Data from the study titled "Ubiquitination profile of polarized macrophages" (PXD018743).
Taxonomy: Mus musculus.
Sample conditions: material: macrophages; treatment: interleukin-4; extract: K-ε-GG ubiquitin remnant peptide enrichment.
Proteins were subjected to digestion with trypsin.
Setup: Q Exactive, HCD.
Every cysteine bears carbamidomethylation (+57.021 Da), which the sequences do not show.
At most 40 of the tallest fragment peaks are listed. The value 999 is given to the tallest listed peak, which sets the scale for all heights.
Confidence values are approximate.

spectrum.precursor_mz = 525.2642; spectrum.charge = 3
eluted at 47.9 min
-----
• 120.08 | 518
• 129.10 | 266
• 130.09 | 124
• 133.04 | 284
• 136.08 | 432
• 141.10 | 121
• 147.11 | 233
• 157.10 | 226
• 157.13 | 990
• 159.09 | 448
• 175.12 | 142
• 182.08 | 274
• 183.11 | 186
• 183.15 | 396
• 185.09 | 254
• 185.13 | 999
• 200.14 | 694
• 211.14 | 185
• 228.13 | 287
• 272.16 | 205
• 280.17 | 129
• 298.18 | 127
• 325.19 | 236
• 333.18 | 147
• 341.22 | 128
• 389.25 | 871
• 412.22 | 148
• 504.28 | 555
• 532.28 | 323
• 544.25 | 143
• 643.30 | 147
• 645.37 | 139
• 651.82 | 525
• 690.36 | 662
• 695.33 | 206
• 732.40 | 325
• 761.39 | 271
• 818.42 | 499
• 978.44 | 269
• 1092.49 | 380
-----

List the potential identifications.
LASPLNCGAWDK[+114.0429]K
Match confidence: 0.99

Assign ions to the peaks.
185.13 [b2]; 157.13 [a2]; 389.25 [y2]; 200.14 [internal-LN-CO]; 690.36 [y4]; 504.28 [y3]; 651.82 [y10^2]; 818.42 [y6]; 159.09 [immonium W]; 183.15 [internal-PL-CO]; 1092.49 [y8]; 228.13 [internal-LN]; 133.04 [immonium C(cam)]; 761.39 [y5]; 978.44 [y7]; 129.10 [y1-H2O]; 185.09 [internal-SP]; 325.19 [internal-PLN]; 147.11 [y1]; 157.10 [internal-SP-CO]; 695.33 [y11^2]; 272.16 [b3]; 211.14 [internal-PL]; 412.22 [internal-SPLN]; 643.30 [y10-NH3^2]; 544.25 [internal-WDK[+114.0429]]; 280.17 [internal-SPL-H2O]; 298.18 [internal-SPL]; 130.09 [y1-NH3]

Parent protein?
WD repeat and FYVE domain-containing protein 3 (Wdfy3, Q6VNB8), residues 946 to 958.

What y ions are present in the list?
y1, y2, y3, y4, y5, y6, y7, y8, y10 and y11.

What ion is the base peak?
m/z 185.13 is identified as b2, representing the first 2 residues (LA), charge 1+.